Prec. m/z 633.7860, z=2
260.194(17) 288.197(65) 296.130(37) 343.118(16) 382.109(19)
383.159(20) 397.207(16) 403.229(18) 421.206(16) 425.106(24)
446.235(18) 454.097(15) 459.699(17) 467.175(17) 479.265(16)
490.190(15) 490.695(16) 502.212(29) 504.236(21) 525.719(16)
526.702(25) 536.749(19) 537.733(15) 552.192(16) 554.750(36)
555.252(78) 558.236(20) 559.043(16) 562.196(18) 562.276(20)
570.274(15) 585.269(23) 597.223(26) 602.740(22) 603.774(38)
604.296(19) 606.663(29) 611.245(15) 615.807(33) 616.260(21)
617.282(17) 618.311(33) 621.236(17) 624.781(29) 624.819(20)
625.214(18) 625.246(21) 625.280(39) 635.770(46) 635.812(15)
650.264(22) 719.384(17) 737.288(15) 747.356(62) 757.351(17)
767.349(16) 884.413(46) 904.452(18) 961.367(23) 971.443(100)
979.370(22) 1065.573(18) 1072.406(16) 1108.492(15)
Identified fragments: y(2) +LR = 288.197, y(3) +D = 403.229, y(5) +SQ = 618.311, y(6) +E = 747.356, y(7) +H = 884.413, y(8) +S = 971.443, y(9) +H = 1108.492, y(9)^2+ = 554.750, b(3) +TGH = 296.130, b(4) +S = 383.159, b(9) = 979.370, b(9)^2+ = 490.190, b(5)-H2O = 502.212, b(9)-H2O = 961.367, b(10)-H2O^2+ = 537.733, prec-H2O^2+ = 624.781, prec-NH3^2+ = 625.280, b(9)^2+ 13C = 490.695
Likeliest peptide: TGHSHESQDLR
Certainty: near certain
Other contenders: none found
PTMs: none
Monoisotopic mass: 1265.5749 Da
Mass error: -13.7 ppm
Bond coverage: 7 of 10
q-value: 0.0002
Cleavage: one end was not made by the enzyme

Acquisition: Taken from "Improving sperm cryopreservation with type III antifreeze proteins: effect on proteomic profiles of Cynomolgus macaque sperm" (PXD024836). Experimental condition: organism: Macaca fascicularis; material: sperm. The proteins underwent trypsin digestion. The instrument used was timsTOF Pro.